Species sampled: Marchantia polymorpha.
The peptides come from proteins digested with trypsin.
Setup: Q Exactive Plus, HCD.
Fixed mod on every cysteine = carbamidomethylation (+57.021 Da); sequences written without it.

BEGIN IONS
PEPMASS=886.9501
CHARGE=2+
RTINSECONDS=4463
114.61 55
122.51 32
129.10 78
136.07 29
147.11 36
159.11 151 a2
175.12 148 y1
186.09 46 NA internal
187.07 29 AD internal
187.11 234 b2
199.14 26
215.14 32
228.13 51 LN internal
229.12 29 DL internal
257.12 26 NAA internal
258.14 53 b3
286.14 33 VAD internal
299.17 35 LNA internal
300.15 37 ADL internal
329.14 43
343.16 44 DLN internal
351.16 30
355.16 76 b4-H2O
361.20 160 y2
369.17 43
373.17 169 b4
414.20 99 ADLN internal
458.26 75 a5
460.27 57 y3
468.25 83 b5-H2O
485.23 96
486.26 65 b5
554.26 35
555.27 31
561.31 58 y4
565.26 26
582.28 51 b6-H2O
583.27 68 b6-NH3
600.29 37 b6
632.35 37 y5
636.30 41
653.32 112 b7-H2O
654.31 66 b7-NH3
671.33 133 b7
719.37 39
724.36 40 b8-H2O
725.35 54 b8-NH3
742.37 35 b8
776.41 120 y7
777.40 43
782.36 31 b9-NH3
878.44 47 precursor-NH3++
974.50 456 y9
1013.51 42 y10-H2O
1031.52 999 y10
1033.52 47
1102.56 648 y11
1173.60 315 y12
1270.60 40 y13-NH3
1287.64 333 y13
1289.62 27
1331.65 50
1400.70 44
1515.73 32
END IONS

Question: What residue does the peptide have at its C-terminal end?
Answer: Arginine, R.

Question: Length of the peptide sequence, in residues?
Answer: It contains 18 residues.

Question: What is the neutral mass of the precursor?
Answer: Subtract 1.00728 from the m/z and multiply the result by 2: 1771.886 Da.

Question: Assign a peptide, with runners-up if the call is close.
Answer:
1. SVADLNAAGPTGSATVWR	confident, 99%

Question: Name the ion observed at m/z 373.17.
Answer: The m/z 373.17 peak is b4, meaning the first 4 residues (SVAD), charge 1+.

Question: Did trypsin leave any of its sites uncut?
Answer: The peptide contains none.